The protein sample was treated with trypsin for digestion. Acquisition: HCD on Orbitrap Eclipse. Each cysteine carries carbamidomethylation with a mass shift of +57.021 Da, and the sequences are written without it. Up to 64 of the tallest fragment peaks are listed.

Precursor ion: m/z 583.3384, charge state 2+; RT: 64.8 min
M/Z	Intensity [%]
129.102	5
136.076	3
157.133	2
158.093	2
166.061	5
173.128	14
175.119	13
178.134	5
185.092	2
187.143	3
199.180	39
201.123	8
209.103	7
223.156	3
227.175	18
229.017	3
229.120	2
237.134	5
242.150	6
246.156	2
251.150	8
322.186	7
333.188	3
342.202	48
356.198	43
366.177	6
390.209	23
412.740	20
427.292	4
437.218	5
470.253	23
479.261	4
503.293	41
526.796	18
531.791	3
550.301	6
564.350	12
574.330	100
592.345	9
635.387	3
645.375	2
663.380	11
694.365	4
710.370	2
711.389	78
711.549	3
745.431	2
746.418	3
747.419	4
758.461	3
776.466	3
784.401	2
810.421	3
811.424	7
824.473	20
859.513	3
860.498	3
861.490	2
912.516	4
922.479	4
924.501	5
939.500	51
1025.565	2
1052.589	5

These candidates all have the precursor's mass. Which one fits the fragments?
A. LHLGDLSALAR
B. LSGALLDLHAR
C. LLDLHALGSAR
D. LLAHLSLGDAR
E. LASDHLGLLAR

The answer is C. The matched b and y ions number 6 for A, 5 for B, 19 for C, 8 for D and 5 for E.

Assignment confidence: very high, 99%
Peak assignments: y1 (175.119), y2 (246.156), y3 (333.188), y4 (390.209), y5 (503.293), y6 (574.330), y7 (711.389), y7++ (356.198), y8 (824.473), y8++ (412.740), y9 (939.500), y9++ (470.253), y10 (1052.589), y10++ (526.796), b2 (227.175), b3 (342.202), b5 (592.345), b6 (663.380), b7 (776.466), y1-NH3 (158.093), y7-NH3 (694.365), y9-NH3 (922.479), b6-H2O (645.375), b7-H2O (758.461), a2 (199.180), a5 (564.350), a6 (635.387), int. LD-CO (201.123), int. HA (209.103), int. LH-CO (223.156), int. LD (229.120), int. ALG (242.150), int. LH (251.150), int. LHA (322.186), int. DLH (366.177), int. LDLH (479.261)